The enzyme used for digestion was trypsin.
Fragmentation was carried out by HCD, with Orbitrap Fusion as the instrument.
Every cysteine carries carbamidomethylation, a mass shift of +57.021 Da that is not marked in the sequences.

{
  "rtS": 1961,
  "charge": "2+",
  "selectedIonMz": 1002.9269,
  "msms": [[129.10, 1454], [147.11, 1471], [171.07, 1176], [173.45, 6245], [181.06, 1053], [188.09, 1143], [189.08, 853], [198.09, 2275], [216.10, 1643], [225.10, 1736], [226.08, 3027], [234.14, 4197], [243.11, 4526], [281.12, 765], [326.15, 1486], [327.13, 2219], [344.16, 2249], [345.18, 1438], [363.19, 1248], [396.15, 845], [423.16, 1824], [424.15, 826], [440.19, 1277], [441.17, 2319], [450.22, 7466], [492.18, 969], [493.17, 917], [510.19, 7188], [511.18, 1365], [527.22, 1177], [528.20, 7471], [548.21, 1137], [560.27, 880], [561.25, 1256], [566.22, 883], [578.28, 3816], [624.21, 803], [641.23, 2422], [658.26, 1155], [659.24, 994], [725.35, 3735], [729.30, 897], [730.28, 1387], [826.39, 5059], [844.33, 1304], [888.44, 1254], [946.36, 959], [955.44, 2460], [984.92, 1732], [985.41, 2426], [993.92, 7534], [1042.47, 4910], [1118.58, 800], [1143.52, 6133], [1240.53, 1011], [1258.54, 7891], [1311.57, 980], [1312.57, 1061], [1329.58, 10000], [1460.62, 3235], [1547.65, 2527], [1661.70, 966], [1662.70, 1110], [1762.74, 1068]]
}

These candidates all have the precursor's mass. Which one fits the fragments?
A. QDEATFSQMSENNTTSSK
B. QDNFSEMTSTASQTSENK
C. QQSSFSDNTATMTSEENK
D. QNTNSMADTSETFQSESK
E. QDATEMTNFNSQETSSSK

D

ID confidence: 0.99
Matched peaks:
* 129.10 = y(1)-H2O+
* 147.11 = y(1)+
* 198.09 = internal NT-H2O
* 216.10 = internal NT
* 225.10 = b(2)-H2O+
* 226.08 = b(2)-NH3+
* 234.14 = y(2)+
* 243.11 = b(2)+
* 326.15 = b(3)-H2O+
* 327.13 = b(3)-NH3+
* 344.16 = b(3)+
* 345.18 = y(3)-H2O+
* 363.19 = y(3)+
* 440.19 = b(4)-H2O+
* 441.17 = b(4)-NH3+
* 450.22 = y(4)+
* 527.22 = b(5)-H2O+
* 528.20 = b(5)-NH3+
* 560.27 = y(5)-H2O+
* 561.25 = y(5)-NH3+
* 578.28 = y(5)+
* 658.26 = b(6)-H2O+
* 659.24 = b(6)-NH3+
* 725.35 = y(6)+
* 729.30 = b(7)-H2O+
* 730.28 = b(7)-NH3+
* 826.39 = y(7)+
* 844.33 = b(8)-H2O+
* 946.36 = b(9)-NH3+
* 955.44 = y(8)+
* 993.92 = precursor-H2O++
* 1042.47 = y(9)+
* 1143.52 = y(10)+
* 1240.53 = y(11)-H2O+
* 1258.54 = y(11)+
* 1311.57 = y(12)-H2O+
* 1312.57 = y(12)-H2O+ isotope
* 1329.58 = y(12)+
* 1460.62 = y(13)+
* 1547.65 = y(14)+
* 1661.70 = y(15)+
* 1662.70 = y(15)+ isotope
* 1762.74 = y(16)+